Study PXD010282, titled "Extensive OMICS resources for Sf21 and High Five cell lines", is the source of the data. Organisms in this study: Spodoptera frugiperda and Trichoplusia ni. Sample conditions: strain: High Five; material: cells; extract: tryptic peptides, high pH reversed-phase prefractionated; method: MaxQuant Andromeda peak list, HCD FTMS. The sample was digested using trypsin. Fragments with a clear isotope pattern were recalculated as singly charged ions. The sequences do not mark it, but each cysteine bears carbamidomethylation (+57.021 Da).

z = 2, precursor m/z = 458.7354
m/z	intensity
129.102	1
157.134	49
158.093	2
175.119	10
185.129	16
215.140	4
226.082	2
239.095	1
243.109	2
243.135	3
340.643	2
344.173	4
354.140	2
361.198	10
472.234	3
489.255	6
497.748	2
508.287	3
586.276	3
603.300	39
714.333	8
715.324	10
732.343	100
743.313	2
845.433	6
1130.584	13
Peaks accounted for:
| m/z | ion |
|---|---|
| 175.119 | y1 +R |
| 361.198 | y2 +W |
| 489.255 | y3 +Q |
| 603.300 | y4 +N |
| 732.343 | y5 +E |
| 845.433 | y6 +L |
| 185.129 | b2 +AL |
| 158.093 | y1-NH3 |
| 344.173 | y2-NH3 |
| 472.234 | y3-NH3 |
| 586.276 | y4-NH3 |
| 714.333 | y5-H2O |
| 715.324 | y5-NH3 |
| 157.134 | a2 |
| 215.140 | internal LE-CO |
| 243.109 | internal NQ |
| 243.135 | internal LE |
Assignment: ALENQWR - very strong
Modified residues: none
Monoisotopic mass: 915.4563 Da
Precursor error: -0.0 ppm
Share of listed intensity explained: 90%
Cleavages seen: 6 of 6
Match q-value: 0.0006
Measured neutral mass: 915.456 Da
Residues the ladder does not order: none